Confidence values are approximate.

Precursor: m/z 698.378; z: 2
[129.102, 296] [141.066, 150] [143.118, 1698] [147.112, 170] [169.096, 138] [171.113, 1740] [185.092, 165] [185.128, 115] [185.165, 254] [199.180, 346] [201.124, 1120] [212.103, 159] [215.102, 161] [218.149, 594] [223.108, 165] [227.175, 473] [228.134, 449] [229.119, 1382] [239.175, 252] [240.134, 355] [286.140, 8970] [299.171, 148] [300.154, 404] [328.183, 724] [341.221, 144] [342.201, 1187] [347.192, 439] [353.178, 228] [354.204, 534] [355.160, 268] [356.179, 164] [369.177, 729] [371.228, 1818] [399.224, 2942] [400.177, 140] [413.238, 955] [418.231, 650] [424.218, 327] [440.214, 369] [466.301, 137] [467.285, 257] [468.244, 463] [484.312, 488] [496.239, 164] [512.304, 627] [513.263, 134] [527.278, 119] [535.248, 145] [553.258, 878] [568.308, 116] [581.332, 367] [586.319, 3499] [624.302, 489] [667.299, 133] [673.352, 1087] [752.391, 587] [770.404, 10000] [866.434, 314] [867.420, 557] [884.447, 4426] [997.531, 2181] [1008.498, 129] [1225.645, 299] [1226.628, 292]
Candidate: AVDLLNPSPAAEAK
Confidence: very strong, 99%
Elemental formula: C61H102N16O21 | Bond coverage: 11 of 13 | Protein: 40S ribosomal protein S27 (BJF96_g3731, A0A2J8CTE9) | Residues: 4-17 | Taxon: Verticillium dahliae | Stretches of unproven order: A1-V2, P9-A10
Fragment ions:
- 770.404: y8+
- 286.140: b3+
- 884.447: y9+
- 586.319: y6+
- 399.224: b4+
- 997.531: y10+
- 371.228: a4+
- 171.113: b2+
- 143.118: a2+
- 229.119: int. DL
- 342.201: int. DLL
- 201.124: y2-NH3+
- 673.352: y7+
- 553.258: int. PSPAAE
- 369.177: int. PAAE
- 418.231: y4+
- 512.304: b5+
- 218.149: y2+
- 752.391: y8-H2O+
- 867.420: y9-NH3+
- 484.312: a5+
- 227.175: int. LL
- 228.134: int. LN
- 347.192: y3+
- 440.214: int. PAAEA
- 240.134: int. PAA
- 199.180: int. LL-CO
- 424.218: int. PSPAA
- 866.434: y9-H2O+
- 1225.645: y12+
- 129.102: y1-H2O+
- 147.112: y1+
- 185.092: int. PS
- 215.102: int. VD
- 212.103: int. NP
- 169.096: int. PA
- 568.308: y6-H2O+

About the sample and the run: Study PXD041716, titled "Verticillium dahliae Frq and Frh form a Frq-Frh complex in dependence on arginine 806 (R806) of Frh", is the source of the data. The sample derives from Verticillium dahliae JR2. Recorded for this sample: strain: JR2; material: mycelium; medium: simulated xylem medium; time: 2 days; extract: GFP pull-down eluate. enzyme=trypsin. MS/MS acquired on Q Exactive HF. Fragments with a clear isotope pattern were recalculated as singly charged ions.